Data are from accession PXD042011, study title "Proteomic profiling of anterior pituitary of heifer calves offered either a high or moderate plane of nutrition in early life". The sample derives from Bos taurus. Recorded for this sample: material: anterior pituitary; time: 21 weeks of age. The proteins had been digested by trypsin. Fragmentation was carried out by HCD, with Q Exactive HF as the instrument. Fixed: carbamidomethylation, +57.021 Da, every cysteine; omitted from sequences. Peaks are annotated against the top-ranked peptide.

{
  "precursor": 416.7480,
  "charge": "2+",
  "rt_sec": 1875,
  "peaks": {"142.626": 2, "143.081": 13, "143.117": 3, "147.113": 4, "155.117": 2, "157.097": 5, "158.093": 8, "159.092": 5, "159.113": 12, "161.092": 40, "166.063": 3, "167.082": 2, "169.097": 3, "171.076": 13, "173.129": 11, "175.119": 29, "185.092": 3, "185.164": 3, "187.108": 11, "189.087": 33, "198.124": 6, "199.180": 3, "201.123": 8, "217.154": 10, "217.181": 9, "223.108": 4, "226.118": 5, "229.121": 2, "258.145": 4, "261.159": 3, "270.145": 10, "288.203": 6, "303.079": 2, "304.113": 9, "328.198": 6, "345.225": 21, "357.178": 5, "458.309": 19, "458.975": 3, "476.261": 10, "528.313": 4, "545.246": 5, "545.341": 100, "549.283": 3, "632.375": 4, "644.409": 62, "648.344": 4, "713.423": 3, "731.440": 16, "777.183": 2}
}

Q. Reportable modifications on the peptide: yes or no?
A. No, nothing to report.

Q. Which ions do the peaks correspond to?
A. 545.341 y_5+ | 644.409 y_6+ | 161.092 a_2+ | 189.087 b_2+ | 175.119 y_1+ | 345.225 y_3+ | 458.309 y_4+ | 731.440 y_7+ | 171.076 b_2-H2O+ | 159.113 int SV-CO | 173.129 int SI-CO | 187.108 int SV | 270.145 b_3-H2O+ | 201.123 int SI | 158.093 y_1-NH3+ | 288.203 y_2+ | 328.198 y_3-NH3+ | 357.178 b_4-H2O+ | 258.145 int SIG | 528.313 y_5-NH3+ | 169.097 int SV-H2O

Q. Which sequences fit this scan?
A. TSVSIGLR (probable) or TSVSLGLR (unlikely)

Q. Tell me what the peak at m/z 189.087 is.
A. The ion at m/z 189.087 is b_2+, corresponding to the first 2 residues (TS), charge 1+.

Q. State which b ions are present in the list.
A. b2.

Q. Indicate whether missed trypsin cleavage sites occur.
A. Count: 0.